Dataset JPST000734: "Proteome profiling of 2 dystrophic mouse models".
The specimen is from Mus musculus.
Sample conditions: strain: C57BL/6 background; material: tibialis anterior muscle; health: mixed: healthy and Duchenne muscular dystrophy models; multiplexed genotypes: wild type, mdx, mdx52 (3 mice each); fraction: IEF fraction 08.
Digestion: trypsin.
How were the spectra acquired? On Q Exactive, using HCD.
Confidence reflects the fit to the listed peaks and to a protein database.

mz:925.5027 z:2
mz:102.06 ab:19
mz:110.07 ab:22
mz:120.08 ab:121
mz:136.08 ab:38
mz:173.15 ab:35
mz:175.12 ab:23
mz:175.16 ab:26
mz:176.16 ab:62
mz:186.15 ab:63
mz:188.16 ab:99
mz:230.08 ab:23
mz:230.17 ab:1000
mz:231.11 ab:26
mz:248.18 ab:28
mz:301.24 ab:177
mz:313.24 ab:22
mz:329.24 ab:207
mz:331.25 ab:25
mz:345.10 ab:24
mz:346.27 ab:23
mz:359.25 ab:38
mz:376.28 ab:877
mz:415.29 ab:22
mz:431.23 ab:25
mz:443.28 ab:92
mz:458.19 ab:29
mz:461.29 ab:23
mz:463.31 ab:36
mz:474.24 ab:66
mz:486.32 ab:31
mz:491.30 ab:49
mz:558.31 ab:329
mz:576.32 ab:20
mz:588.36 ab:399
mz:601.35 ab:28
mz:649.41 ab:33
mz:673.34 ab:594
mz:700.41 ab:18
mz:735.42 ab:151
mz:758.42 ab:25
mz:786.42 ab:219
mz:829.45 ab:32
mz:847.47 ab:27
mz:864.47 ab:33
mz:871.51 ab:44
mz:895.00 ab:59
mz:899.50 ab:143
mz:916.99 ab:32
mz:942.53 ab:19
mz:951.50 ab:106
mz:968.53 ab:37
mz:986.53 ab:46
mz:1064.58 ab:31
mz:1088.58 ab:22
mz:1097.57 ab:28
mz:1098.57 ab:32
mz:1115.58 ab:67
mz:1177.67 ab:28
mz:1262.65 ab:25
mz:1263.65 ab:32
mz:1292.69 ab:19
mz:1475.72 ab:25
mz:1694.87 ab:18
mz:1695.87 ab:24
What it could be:
1. [+229.1629]-VNDDLISEFPDK[+229.1629], probability 99%
Modifications: a TMT 6/10/11-plex tag on the N-terminus and a TMT 6/10/11-plex tag on K12
Theoretical neutral mass: 1848.9875 Da
Error: +1.8 ppm
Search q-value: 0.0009
From protein: Disks large homolog 1 (Dlg1, Q811D0)
Observed mass: 1848.991 Da
Order taken from the database: none
Fragment matches: 102.06 = immonium E; 120.08 = immonium F; 230.08 = ND internal; 230.17 = cleaved tag; 301.24 = a1+; 329.24 = b1+; 345.10 = NDD internal; 359.25 = y1-NH3+; 376.28 = y1+; 415.29 = a2+; 443.28 = b2+; 458.19 = NDDL internal; 491.30 = y2+; 558.31 = b3+; 588.36 = y3+; 673.34 = b4+; 735.42 = y4+; 758.42 = a5+; 786.42 = b5+; 864.47 = y5+; 871.51 = a6+; 899.50 = b6+; 916.99 = parent-NH3++; 951.50 = y6+; 968.53 = b7-H2O+; 986.53 = b7+; 1064.58 = y7+; 1097.57 = b8-H2O+; 1098.57 = b8-H2O+ isotope; 1115.58 = b8+; 1177.67 = y8+; 1262.65 = b9+; 1263.65 = b9+ isotope; 1292.69 = y9+